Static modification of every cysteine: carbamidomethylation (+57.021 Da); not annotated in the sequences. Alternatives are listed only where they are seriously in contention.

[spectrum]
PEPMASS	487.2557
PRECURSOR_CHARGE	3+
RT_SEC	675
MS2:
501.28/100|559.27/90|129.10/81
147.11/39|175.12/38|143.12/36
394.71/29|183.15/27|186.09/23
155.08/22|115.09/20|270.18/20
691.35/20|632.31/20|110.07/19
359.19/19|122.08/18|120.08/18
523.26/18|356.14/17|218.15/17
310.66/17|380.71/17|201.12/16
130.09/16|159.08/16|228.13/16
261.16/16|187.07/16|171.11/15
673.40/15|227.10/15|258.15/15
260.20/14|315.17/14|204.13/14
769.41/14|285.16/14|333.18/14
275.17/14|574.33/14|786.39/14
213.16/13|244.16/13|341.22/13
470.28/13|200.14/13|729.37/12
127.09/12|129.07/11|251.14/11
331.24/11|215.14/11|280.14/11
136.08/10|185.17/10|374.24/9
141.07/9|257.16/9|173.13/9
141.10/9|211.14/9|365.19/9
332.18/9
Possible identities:
1) GAKHEPAPIPEEGK - 0.99
PTMs: none
Molecular formula: C64H102N18O21
Error: -1.0 ppm
Share of listed intensity explained: 35%
Cleavages seen: 9 of 13
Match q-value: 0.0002
Neutral mass: 1458.745 Da
Order not fixed by the main ion series: G1-A2, H4-E5, P10-E12
Annotated peaks:
559.27	y5
129.10	y1-H2O
147.11	y1
394.71	b8(2+)
691.35	b7
110.07	Imm-H
120.08	b3-H2O(2+)
523.26	b5
356.14	internal-PEE
310.66	b6(2+)
130.09	y1-NH3
315.17	y3-H2O
204.13	y2
769.41	y7
129.07	b2
280.14	y5(2+)
257.16	b3

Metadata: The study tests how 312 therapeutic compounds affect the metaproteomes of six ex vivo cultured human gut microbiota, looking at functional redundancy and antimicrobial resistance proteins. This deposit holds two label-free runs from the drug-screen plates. The protein sample was treated with trypsin for digestion. The peptide ions were fragmented by HCD; the mass spectrometer was Orbitrap Exploris 480.